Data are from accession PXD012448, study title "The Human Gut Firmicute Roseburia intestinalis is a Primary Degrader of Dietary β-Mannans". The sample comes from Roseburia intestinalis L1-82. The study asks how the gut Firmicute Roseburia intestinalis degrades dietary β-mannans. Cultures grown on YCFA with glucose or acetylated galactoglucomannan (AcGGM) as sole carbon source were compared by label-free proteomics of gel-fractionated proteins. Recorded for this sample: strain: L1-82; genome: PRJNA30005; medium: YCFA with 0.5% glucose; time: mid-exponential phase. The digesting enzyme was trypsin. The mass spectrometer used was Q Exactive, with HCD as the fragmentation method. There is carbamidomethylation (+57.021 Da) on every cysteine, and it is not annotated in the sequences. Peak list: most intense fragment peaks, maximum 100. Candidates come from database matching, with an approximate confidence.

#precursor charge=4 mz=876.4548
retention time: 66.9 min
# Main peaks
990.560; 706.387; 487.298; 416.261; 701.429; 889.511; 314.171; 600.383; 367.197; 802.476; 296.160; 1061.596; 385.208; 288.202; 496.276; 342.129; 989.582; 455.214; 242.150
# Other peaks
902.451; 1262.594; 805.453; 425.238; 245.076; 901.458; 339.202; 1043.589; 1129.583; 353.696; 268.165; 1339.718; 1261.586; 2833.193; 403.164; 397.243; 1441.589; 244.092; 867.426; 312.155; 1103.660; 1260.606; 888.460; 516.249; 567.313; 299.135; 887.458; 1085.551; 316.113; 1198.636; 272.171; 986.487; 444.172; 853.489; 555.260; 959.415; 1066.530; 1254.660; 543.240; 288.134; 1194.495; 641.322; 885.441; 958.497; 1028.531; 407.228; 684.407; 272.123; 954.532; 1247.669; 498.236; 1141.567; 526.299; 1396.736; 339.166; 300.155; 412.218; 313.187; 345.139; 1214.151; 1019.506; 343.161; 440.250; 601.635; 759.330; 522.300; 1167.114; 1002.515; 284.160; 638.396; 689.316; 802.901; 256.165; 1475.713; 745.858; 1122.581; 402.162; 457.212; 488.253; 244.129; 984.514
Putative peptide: EALAMGADEAVLVTDRVLGGADTWATSTTIAGALR
How sure: fairly confident, 90%
Modified residues: none
Calculated monoisotopic mass: 3501.7773 Da
Explained intensity: 54%
Bonds covered: 15 of 34
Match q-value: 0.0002
Species: Roseburia intestinalis
Residues the ladder does not order: E1-L3, G6-D8, E9-A10, V11-T23, G32-A33, L34-R35
Peak assignments: 242.150: internal IAG, 244.092: internal GAD, 245.076: internal DE, 256.165: internal ALA, 288.134: internal TW, 288.202: y2, 296.160: b3-H2O, 300.155: internal EAV, 313.187: internal IAGA, 314.171: b3, 316.113: internal ADE, 345.139: internal GADT, 367.197: b4-H2O, 385.208: b4, 403.164: internal DTW, 416.261: y4, 487.298: y5, 488.253: a5, 498.236: b5-H2O, 516.249: b5, 522.300: y11-H2O++, 555.260: b6-H2O, 600.383: y6, 684.407: y7-NH3, 701.429: y7, 759.330: b8, 802.476: y8, 889.511: y9, 959.415: b10, 990.560: y10, 1043.589: y11-H2O, 1061.596: y11, 1214.151: y24-H2O++, 1247.669: y12